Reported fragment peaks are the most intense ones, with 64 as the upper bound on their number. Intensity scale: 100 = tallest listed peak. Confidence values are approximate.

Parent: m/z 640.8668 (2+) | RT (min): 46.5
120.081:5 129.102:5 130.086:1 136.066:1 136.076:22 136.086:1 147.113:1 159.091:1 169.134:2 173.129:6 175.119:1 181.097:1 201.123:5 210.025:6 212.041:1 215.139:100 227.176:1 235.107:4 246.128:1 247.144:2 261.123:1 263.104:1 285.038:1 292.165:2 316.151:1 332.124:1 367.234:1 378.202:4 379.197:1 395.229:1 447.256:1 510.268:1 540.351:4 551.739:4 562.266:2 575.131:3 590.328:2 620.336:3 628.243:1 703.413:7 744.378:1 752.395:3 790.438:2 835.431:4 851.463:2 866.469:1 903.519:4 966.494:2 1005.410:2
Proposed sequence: SLYKQIGLYPV, probability 98%
Formula: C62H97N13O16 | Calculated mass: 1279.7176 Da | Explained intensity: 64% | From protein: Polymeric immunoglobulin receptor (PIGR, P01833) | Location: 164-174 | Observed mass: 1279.719 Da | Cleavage: one end was not made by the enzyme
Fragment ions:
y2	215.14
y3	378.20
b2	201.12
b5	620.34
b7	790.44
b8	903.52
a2	173.13
int(YP)	261.12
int(YK)	292.17
int(IGLY)	447.26
Imm-Y	136.08

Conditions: The sample derives from Homo sapiens. Proteins were cut into peptides with trypsin. Instrument used: Q Exactive. Fragmentation used: HCD.